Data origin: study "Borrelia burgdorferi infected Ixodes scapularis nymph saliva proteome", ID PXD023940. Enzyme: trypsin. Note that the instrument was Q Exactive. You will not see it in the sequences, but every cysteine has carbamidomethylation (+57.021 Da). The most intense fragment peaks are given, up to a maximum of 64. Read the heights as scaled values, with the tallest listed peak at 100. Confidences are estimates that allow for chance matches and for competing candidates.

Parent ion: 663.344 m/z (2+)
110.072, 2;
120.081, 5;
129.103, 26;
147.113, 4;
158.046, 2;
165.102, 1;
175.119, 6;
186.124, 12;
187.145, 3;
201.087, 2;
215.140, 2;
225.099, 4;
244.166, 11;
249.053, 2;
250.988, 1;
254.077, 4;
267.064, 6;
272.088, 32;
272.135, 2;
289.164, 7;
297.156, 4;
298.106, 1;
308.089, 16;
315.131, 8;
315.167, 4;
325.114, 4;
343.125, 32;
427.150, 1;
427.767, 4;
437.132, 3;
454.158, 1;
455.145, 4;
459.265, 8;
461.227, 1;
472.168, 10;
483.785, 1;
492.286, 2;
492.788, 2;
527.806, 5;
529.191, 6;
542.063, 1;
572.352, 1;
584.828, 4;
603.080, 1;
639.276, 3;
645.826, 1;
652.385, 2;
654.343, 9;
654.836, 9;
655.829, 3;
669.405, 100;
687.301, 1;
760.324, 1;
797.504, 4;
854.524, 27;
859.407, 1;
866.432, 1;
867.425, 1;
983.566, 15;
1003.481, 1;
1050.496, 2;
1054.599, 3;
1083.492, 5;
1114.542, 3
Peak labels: 158.05 -> b1, 175.12 -> y1, 186.12 -> internal GK, 201.09 -> internal AE, 254.08 -> b2-18, 272.09 -> b2, 272.14 -> y2-17, 289.16 -> y2, 297.16 -> internal EGK-18, 315.13 -> a3, 315.17 -> internal EGK, 325.11 -> b3-18, 343.13 -> b3, 427.77 -> y8^2, 454.16 -> b4-18, 455.15 -> b4-17, 459.27 -> y4, 472.17 -> b4, 492.29 -> y9^2, 492.79 -> y9^2 M+1, 527.81 -> y10^2, 529.19 -> b5, 572.35 -> y5, 584.83 -> y11^2, 639.28 -> b6-18, 652.39 -> y6-17, 654.34 -> p-18^2, 654.84 -> p-17^2, 669.41 -> y6, 797.50 -> y7, 854.52 -> y8, 867.43 -> b8, 983.57 -> y9, 1054.60 -> y10
Match: (fo)-ENAEGKPLGINR (90%)
Mods: formylation on the N-terminus; Chemical formula: C55H92N18O20; Theoretical neutral mass: 1324.6735 Da; Bond coverage: 10 of 11; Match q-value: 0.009; Order not fixed by the main ion series: G9-I10